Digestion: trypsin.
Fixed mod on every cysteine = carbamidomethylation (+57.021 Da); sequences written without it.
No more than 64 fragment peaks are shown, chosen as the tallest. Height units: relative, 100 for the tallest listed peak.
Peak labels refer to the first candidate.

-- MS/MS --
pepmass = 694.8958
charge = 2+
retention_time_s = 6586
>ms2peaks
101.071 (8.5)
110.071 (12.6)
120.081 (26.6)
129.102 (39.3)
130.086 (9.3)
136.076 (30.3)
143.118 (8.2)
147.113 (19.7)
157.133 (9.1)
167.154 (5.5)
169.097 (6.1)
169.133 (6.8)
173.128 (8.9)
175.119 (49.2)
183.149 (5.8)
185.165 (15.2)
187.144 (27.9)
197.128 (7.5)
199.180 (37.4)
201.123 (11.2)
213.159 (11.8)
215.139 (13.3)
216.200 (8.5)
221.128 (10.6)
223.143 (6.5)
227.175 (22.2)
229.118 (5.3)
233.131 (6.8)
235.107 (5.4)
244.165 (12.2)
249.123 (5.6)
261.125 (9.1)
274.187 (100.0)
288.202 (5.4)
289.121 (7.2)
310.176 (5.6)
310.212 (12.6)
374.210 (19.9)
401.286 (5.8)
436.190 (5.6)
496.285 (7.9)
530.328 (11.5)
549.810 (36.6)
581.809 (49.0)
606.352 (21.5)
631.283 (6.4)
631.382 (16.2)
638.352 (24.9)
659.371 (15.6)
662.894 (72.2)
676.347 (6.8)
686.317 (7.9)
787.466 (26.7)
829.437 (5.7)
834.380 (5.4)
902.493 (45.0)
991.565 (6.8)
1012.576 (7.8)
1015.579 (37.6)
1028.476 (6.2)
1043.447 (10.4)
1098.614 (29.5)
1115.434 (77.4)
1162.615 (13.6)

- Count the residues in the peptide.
  It contains 11 residues.

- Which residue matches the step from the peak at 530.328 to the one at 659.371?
  A gap of 129.043 fits glutamate (E), residue mass 129.043.

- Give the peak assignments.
  y1 (175.119), a2 (199.180), b2 (227.175), y2 (288.202), b3-CH4SO (310.212), b3 (374.210), y3 (401.286), y4 (530.328), y9-CH4SO²⁺ (549.810), y9²⁺ (581.809), y10-CH4SO²⁺ (606.352), y10²⁺ (638.352), y5 (659.371), parent-CH4SO²⁺ (662.894), y6 (787.466), y7 (902.493), y8 (1015.579), y9-CH4SO (1098.614), y9 (1162.615)

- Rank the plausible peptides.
  LLM(+15.99)IDKEELLR
Match confidence: very strong
Close rivals: -

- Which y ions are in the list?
  y1, y2, y3, y4, y5, y6, y7, y8, y9 and y10.

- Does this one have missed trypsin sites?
  It contains 1, located after K6.

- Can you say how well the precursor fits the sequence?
  Computed m/z 694.8945, giving +1.8 ppm error.

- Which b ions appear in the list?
  b2 and b3.